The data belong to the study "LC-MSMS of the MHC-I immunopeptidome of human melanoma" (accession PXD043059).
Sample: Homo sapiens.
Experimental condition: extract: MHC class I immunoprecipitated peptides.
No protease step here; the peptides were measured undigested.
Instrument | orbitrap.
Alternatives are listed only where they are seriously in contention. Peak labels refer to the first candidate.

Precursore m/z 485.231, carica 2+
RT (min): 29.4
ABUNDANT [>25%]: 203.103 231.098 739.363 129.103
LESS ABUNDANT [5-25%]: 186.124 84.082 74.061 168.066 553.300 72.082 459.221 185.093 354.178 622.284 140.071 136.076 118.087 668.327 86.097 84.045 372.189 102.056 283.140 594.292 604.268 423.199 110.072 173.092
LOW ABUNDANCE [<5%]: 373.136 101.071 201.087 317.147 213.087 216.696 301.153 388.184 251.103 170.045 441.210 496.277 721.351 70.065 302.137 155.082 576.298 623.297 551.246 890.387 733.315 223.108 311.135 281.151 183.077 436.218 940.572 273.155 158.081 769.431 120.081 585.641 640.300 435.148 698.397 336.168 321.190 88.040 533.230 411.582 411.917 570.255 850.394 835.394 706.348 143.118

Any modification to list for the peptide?
No reportable modification.

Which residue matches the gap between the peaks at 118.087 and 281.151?
The match is tyrosine (Y): gap 163.064, residue mass 163.063.

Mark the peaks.
118.087 [y1 +V], 281.151 [y2 +Y], 496.277 [y4 +KS], 553.300 [y5 +G], 668.327 [y6 +D], 739.363 [y7 +A], 231.098 [b2 +TE], 302.137 [b3 +A], 721.351 [y7-H2O], 850.394 [y8-H2O], 213.087 [b2-H2O], 74.061 [a1], 203.103 [a2], 173.092 [internal-EA-CO], 183.077 [internal-EA-H2O], 186.124 [internal-GK], 201.087 [internal-EA], 223.108 [internal-SY-CO], 251.103 [internal-SY], 273.155 [internal-GKS], 301.153 [internal-DGK], 372.189 [internal-ADGK], 373.136 [internal-EADG], 388.184 [internal-DGKS], 436.218 [internal-GKSY], 72.082 [Imm-V], 84.045 [Imm-E-H2O], 84.082 [Imm-K-NH3], 88.040 [Imm-D], 102.056 [Imm-E], 136.076 [Imm-Y]

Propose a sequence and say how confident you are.
  TEADGKSYV: almost certain, 99%

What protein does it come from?
Endonuclease G, mitochondrial (ENDOG, Q14249), residues 205 to 213.